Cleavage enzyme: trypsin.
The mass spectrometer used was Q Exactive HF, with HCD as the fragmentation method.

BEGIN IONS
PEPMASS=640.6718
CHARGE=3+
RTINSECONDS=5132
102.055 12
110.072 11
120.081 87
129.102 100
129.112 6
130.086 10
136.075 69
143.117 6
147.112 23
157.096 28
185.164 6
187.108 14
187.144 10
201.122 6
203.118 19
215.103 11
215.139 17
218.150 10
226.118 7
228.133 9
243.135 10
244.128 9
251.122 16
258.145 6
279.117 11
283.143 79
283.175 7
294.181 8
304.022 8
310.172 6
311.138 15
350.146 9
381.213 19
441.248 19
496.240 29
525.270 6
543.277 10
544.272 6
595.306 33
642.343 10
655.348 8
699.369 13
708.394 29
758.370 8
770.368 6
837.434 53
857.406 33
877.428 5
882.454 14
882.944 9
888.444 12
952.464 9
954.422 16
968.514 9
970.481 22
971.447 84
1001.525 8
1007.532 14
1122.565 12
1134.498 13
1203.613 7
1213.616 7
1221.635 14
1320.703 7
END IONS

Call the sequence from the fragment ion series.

Precursor m/z 640.6718, charge 3+, neutral mass 1918.994 Da.

The y series goes from the C-terminus, and its starting value is water plus a proton (19.018):
y1 147.112: +128.094 = K
y2 218.150: +71.038 = A
y3 381.213: +163.063 = Y
y4 496.240: +115.027 = D
y5 595.306: +99.066 = V
y6 708.394: +113.088 = L/I
y7 837.434: +129.040 = E
y9 1007.532: +170.098 = a gap (could be A + V, or G + L/I, in either order)
y10 1122.565: +115.033 = D
y11 1221.635: +99.070 = V
y12 1320.703: +99.068 = V
Step from the last y ion to MH+: 599.30 = residues left unassigned

The b ladder begins at 1.007 (a proton) and is read from the N-terminus:
b? 157.096: +156.089 = a gap (could be R, or G + V, in either order)
b? 228.133: +71.037 = A
b? 699.369: +471.236 = residues left unassigned
b? 970.481: +271.112 = a gap (could be D + R, in either order)

Across the two ladders, b 228.133 to the complement of y 1320.703: 372.17 = a mass that would fit W + W
Across the two ladders, b 970.481 to the complement of y 1007.532: 57.00 = G
Across the two ladders, b 970.481 to the complement of y 837.434: 113.09 = L/I

That gives [156.089 Da]A[372.17 Da]VVDGLELVDYAK; these steps do not settle the rest. I and L are not distinguished.

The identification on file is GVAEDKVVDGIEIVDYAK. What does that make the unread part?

- GV: calculated 156.090, observed 156.089
- EDK: calculated 372.164, observed 372.17
Total: 1918.989 Da calculated, 1918.994 Da from the precursor.

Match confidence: 0.99
Peak annotations: 147.112 y1, 218.150 y2, 381.213 y3, 496.240 y4, 595.306 y5, 708.394 y6, 837.434 y7, 1007.532 y9, 1122.565 y10, 1221.635 y11, 1320.703 y12, 882.454 y16^2+, 157.096 b2, 228.133 b3, 699.369 b7, 970.481 b10, 130.086 y1-17, 201.122 y2-17, 1203.613 y11-18, 952.464 b10-18, 129.102 a2, 187.108 internal VD-28, 215.103 internal VD, 215.139 internal IE-28, 243.135 internal IE, 244.128 internal DK, 102.055 immonium E, 136.075 immonium Y